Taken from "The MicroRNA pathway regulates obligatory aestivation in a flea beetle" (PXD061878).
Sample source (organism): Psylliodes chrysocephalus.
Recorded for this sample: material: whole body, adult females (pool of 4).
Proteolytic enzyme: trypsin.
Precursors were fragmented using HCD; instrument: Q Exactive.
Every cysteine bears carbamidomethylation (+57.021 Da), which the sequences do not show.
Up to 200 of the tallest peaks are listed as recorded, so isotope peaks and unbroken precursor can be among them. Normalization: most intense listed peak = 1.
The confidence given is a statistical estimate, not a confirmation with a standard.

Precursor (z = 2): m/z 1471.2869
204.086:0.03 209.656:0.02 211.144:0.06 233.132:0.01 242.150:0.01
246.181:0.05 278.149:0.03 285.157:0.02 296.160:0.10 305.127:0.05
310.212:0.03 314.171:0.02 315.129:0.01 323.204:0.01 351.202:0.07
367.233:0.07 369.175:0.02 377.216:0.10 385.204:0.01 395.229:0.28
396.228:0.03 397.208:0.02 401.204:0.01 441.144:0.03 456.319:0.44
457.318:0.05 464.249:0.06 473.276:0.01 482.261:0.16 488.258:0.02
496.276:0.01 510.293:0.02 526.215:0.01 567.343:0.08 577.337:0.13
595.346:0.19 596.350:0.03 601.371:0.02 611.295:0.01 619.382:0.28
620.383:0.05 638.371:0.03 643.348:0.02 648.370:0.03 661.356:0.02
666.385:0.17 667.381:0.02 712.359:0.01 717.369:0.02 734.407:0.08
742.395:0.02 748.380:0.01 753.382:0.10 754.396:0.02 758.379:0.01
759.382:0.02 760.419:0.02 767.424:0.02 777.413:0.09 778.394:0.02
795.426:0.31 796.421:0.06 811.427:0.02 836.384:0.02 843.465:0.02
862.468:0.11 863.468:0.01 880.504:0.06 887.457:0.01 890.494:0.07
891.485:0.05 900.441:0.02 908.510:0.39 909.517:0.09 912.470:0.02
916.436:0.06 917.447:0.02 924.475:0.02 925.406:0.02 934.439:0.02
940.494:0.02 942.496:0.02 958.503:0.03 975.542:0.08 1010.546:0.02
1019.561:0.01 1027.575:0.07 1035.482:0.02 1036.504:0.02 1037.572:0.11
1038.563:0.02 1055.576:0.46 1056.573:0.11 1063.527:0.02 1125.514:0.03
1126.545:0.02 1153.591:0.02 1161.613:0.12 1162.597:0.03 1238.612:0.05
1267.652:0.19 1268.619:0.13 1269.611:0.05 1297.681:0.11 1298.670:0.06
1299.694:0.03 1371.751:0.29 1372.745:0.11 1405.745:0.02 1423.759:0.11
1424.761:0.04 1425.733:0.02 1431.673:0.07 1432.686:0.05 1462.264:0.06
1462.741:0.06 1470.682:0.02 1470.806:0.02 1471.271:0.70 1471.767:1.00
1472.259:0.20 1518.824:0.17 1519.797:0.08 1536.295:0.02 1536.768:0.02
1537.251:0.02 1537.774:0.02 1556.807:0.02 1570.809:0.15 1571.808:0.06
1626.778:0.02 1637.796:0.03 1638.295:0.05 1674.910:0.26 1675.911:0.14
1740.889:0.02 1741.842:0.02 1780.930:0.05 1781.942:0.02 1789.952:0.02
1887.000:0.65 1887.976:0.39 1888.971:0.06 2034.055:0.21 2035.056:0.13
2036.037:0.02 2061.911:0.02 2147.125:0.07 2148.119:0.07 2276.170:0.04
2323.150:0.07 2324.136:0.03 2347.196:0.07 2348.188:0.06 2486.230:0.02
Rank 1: PPTVSIAELFPDGVFPIGEIQDYPLVK
Confidence: 99%
Also possible: none
Modified residues: none; Chemical formula: C140H213N29O40; Theoretical neutral mass: 2940.5525 Da; Intensity explained: 61%; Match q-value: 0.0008; Species: Psylliodes chrysocephalus; Termini: one end was not made by the enzyme; Order not shown by the fragments: P1-T3, G13-V14, P16-I17, G18-E19, P24-L25, V26-K27
Fragment annotation:
| m/z | ion |
|---|---|
| 246.181 | y2 |
| 456.319 | y4 |
| 619.382 | y5 |
| 734.407 | y6 |
| 862.468 | y7 |
| 975.542 | y8 |
| 1161.613 | y10 |
| 1371.751 | y12 |
| 1518.824 | y13 |
| 1674.910 | y15 |
| 1789.952 | y16 |
| 1887.000 | y17 |
| 2034.055 | y18 |
| 2147.125 | y19 |
| 2276.170 | y20 |
| 2347.196 | y21 |
| 296.160 | b3 |
| 395.229 | b4 |
| 482.261 | b5 |
| 595.346 | b6 |
| 666.385 | b7 |
| 795.426 | b8 |
| 908.510 | b9 |
| 1055.576 | b10 |
| 1267.652 | b12 |
| 1423.759 | b14 |
| 1570.809 | b15 |
| 1780.930 | b17 |
| 2323.150 | b22 |
| 2486.230 | b23 |
| 717.369 | y6-NH3 |
| 278.149 | b3-H2O |
| 377.216 | b4-H2O |
| 464.249 | b5-H2O |
| 577.337 | b6-H2O |
| 648.370 | b7-H2O |
| 777.413 | b8-H2O |
| 890.494 | b9-H2O |
| 1037.572 | b10-H2O |
| 1405.745 | b14-H2O |
| 367.233 | a4 |
| 767.424 | a8 |
| 1027.575 | a10 |
| 1462.264 | precursor-H2O 2+ |
| 211.144 | int(PI) |
| 242.150 | int(IQ) |
| 310.212 | int(PLV) |
| 314.171 | int(IAE) |
| 369.175 | int(PDGV) |
| 397.208 | int(PIGE) |
| 401.204 | int(SIAE) |
| 473.276 | int(YPLV) |
| 510.293 | int(PIGEI) |
| 457.318 | y4 isotope |
| 596.350 | b6 isotope |
| 620.383 | y5 isotope |
| 863.468 | y7 isotope |
| 909.517 | b9 isotope |
| 1056.573 | b10 isotope |
| 1372.745 | y12 isotope |
| 1424.761 | b14 isotope |
| 1571.808 | b15 isotope |
| 1675.911 | y15 isotope |
| 1781.942 | b17 isotope |
| 2035.056 | y18 isotope |
| 2148.119 | y19 isotope |
| 2324.136 | b22 isotope |
| 2348.188 | y21 isotope |